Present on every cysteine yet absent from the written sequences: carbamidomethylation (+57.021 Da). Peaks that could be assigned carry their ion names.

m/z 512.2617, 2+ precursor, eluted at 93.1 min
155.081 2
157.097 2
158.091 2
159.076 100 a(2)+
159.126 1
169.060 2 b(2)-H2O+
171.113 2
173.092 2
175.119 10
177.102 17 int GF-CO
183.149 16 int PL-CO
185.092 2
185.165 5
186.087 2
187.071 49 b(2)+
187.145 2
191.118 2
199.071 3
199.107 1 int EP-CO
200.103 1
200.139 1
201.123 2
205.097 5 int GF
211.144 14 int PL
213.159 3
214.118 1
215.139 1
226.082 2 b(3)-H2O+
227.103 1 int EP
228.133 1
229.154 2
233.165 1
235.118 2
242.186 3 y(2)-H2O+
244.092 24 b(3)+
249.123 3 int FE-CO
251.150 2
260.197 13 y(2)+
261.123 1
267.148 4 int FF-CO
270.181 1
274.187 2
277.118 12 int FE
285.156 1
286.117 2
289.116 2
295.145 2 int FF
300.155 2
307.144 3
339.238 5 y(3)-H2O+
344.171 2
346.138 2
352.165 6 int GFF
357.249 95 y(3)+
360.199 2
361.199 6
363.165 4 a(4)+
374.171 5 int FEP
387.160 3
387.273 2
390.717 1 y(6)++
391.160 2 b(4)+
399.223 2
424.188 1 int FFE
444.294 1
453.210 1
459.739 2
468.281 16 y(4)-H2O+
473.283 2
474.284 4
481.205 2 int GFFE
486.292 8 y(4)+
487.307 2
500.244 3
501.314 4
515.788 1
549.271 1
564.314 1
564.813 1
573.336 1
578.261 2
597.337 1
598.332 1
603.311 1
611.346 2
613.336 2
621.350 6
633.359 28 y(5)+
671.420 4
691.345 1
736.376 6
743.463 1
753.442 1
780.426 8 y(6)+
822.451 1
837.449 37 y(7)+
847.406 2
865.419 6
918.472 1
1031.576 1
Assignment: DAGFFEPLK, firm
Mods: none | Formula: C49H70N10O14 | Calculated monoisotopic mass: 1022.5073 Da | Error: +1.5 ppm | Backbone bonds with an ion: 6 of 8 | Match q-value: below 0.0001 | Measured neutral mass: 1022.509 Da | Order not fixed by the main ion series: D1-A2, L8-K9

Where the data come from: Species listed for the study: Alteromonas macleodii and Ruegeria pomeroyi DSS-3. Conditions of this sample: strain: DSS-3; material: cells; medium: glucose + acetate. Cleavage enzyme: trypsin. Acquisition was done on Orbitrap Fusion.